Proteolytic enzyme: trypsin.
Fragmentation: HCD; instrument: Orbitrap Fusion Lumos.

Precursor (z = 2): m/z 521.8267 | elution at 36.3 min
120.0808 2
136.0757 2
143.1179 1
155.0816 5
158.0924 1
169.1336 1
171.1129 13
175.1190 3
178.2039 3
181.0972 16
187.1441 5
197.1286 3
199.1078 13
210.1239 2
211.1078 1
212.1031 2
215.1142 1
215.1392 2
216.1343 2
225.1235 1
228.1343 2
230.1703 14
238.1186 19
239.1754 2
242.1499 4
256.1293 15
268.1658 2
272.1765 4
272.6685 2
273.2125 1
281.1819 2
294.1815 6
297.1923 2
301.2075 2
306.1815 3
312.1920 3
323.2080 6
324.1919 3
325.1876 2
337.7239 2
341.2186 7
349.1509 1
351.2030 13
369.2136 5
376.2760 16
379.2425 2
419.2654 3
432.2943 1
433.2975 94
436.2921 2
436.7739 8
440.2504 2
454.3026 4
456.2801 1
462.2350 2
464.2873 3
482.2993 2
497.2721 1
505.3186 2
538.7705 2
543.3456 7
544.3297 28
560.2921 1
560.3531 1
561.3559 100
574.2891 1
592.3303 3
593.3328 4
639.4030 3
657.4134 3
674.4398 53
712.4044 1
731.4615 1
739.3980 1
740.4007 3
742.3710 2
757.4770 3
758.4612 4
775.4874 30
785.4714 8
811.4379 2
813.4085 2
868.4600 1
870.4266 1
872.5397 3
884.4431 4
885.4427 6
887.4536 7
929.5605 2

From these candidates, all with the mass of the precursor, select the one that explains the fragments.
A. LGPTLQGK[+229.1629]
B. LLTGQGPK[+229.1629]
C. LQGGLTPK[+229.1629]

Answer A: LGPTLQGK[+229.1629].

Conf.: very high, 99%
Fragment assignments: y3 561.3559, y2 433.2975, y4 674.4398, y5 775.4874, y3-NH3 544.3297, int GPT-H2O 238.1186, y1 376.2760, int PT-H2O 181.0972, int GPT 256.1293, whole tag 230.1703, b2 171.1129, b4-H2O 351.2030, int PT 199.1078, y6^2+ 436.7739, y3-H2O 543.3456, a4 341.2186, int PTL-H2O 294.1815, b4 369.2136, int GP 155.0816, int TL-CO 187.1441, a5 454.3026, b6-NH3 593.3328, y5-NH3 758.4612, int LQ 242.1499, y4-NH3 657.4134, int TL-H2O 197.1286, y6 872.5397, y5-H2O 757.4770, b5-H2O 464.2873, int PTL 312.1920, y7 929.5605, int TL 215.1392, y4^2+ 337.7239, y5-H2O^2+ 379.2425, int PTLQ 440.2504, b3 268.1658, b5 482.2993, int PTLQG 497.2721, a2 143.1179, y7-H2O^2+ 456.2801